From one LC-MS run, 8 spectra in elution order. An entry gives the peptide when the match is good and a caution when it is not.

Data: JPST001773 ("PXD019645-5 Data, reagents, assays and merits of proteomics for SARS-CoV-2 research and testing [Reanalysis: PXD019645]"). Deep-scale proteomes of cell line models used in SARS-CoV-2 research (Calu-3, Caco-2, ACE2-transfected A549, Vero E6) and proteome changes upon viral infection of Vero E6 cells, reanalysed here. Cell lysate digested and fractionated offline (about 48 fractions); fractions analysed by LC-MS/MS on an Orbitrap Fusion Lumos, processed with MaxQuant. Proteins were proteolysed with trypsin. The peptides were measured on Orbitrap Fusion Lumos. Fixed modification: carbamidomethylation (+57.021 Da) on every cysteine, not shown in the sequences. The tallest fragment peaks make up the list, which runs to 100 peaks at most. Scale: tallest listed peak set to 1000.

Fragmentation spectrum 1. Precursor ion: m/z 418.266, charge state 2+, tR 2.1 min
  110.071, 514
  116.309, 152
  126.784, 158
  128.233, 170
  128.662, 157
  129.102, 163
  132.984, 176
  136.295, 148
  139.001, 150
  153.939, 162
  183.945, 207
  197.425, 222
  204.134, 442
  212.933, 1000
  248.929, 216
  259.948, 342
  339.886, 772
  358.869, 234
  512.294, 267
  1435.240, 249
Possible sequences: no confident match

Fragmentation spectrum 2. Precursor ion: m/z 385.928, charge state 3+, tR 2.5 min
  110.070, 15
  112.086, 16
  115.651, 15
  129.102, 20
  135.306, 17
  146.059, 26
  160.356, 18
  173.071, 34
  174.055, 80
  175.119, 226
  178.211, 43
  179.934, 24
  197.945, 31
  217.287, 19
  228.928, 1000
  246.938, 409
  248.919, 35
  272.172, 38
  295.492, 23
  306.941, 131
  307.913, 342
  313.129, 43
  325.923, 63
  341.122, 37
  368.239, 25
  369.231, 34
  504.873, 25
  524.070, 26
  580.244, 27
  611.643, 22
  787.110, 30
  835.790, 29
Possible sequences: no peptide assigned

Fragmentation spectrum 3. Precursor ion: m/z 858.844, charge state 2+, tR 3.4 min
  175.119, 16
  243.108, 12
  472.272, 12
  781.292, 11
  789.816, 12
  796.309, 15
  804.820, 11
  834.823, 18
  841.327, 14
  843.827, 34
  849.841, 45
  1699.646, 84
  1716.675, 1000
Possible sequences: no peptide assigned

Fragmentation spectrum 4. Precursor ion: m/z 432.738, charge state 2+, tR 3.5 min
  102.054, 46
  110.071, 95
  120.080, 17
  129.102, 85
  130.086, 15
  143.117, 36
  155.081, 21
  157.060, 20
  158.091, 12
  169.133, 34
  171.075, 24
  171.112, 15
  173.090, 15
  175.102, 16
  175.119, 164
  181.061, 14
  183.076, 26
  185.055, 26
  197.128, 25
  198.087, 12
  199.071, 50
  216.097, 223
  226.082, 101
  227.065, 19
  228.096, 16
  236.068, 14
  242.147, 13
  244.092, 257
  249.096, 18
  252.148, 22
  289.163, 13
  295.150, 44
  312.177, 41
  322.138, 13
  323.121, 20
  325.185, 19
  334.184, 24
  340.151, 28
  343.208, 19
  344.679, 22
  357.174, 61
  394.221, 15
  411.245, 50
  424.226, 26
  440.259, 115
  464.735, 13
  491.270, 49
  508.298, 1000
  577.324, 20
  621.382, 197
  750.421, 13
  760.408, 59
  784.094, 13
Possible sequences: not identified

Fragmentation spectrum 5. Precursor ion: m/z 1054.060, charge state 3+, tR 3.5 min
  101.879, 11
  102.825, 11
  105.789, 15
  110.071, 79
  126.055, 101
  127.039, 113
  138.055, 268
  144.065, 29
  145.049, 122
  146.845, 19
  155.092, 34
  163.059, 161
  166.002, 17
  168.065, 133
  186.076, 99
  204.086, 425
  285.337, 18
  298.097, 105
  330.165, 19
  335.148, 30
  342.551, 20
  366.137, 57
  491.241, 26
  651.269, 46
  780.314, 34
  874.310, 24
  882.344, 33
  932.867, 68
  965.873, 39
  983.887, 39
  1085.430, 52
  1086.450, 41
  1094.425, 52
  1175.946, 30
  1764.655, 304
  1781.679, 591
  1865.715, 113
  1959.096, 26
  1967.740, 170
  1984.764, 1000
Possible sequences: unidentified

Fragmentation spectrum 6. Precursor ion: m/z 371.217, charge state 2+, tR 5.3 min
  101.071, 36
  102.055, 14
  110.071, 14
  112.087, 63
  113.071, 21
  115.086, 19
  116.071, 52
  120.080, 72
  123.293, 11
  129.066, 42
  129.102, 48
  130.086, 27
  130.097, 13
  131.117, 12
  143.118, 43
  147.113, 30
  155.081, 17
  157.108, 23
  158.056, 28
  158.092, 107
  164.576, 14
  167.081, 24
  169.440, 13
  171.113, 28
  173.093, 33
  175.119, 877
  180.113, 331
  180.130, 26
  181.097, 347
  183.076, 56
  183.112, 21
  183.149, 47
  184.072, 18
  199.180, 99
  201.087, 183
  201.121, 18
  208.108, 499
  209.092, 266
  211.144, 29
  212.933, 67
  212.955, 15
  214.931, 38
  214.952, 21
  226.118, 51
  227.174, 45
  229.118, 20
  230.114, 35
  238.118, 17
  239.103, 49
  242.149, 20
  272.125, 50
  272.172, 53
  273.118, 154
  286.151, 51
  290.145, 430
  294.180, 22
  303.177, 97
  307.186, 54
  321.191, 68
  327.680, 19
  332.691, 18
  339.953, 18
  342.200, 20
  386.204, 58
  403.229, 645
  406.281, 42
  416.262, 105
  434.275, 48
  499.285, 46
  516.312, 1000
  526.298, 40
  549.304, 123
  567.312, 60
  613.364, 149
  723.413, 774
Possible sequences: {"GPALLDR": 0.70}
Interpreted peaks: {"Imm-R-NH3": 112.087, "b2": 155.081, "y1-H2O": 157.108, "y1-NH3": 158.092, "y1": 175.119, "LL-CO internal": 199.180, "b3-H2O": 208.108, "b3": 226.118, "LL internal": 227.174, "LD internal": 229.118, "y2-NH3": 273.118, "y2": 290.145, "y5 2+": 294.180, "b4-H2O": 321.191, "LLD internal": 342.200, "y3-NH3": 386.204, "y3": 403.229, "b5-H2O": 434.275, "y4-NH3": 499.285, "y4": 516.312, "b6-H2O": 549.304, "b6": 567.312}

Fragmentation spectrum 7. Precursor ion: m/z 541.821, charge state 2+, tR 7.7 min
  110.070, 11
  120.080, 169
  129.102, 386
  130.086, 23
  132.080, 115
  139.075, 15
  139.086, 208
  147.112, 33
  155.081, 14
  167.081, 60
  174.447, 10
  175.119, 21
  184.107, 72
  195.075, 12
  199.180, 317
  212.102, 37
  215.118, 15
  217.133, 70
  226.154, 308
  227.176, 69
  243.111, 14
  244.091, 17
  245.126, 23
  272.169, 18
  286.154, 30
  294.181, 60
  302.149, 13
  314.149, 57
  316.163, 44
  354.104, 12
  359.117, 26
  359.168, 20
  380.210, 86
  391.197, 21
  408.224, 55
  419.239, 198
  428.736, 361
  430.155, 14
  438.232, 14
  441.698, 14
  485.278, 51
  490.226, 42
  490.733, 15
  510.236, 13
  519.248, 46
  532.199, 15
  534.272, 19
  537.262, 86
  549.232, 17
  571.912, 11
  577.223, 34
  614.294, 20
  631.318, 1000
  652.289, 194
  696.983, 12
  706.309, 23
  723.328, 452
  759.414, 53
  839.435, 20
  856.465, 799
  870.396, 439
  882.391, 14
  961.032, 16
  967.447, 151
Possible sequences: {"ILPKAEHFK": 0.90}
Elemental formula: C52H83N13O12
Explained intensity: 58%
Interpreted peaks: {"Imm-H": 110.070, "Imm-F": 120.080, "y1-H2O": 129.102, "y1-NH3": 130.086, "y1": 147.112, "a2": 199.180, "PK internal": 226.154, "b2": 227.176, "y2": 294.181, "y5 2+": 316.163, "y6 2+": 380.210, "y7 2+": 428.736, "y8 2+": 485.278, "y5-NH3": 614.294, "y5": 631.318, "y6": 759.414, "y7-NH3": 839.435, "y7": 856.465}

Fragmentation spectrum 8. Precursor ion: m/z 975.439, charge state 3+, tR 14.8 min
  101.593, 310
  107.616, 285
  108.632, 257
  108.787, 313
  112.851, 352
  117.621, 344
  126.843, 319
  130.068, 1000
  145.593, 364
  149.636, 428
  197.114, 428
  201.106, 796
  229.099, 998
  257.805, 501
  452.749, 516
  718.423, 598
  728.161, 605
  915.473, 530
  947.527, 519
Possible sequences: none found